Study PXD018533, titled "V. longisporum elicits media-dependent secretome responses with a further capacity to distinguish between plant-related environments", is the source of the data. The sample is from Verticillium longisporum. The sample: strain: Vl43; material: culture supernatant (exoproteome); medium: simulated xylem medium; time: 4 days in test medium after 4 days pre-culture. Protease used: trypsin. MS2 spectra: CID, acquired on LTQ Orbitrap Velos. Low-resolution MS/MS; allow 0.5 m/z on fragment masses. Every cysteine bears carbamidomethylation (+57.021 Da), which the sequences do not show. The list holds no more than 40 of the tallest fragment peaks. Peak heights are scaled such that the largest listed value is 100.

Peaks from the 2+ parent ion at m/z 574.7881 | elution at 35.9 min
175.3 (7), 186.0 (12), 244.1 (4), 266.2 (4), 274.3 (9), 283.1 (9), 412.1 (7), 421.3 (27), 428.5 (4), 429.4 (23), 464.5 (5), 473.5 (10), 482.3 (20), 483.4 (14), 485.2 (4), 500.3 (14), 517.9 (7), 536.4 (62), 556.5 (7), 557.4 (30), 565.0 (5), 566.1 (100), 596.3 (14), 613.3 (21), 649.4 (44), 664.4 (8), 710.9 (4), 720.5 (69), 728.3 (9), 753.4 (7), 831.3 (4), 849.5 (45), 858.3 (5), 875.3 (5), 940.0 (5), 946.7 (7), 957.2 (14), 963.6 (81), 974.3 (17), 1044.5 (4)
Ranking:
- NANEALDFVR (prob. 99%)
Mods: none | Formula: C49H77N15O17 | Cleavages seen: 9 of 9 | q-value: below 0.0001
Matched peaks: {"y_1": 175.3, "b_2": 186.0, "y_2": 274.3, "b_3-NH3": 283.1, "b_4-NH3": 412.1, "y_3": 421.3, "b_4": 429.4, "y_8-H2O 2+": 473.5, "b_5-H2O or y_8 2+": 482.3, "b_5": 500.3, "y_9 2+": 517.9, "y_4": 536.4, "precursor-H2O 2+": 566.1, "b_6-NH3": 596.3, "b_6": 613.3, "y_5": 649.4, "y_6": 720.5, "b_7": 728.3, "y_7-H2O": 831.3, "y_7": 849.5, "b_8-NH3": 858.3, "y_8": 963.6}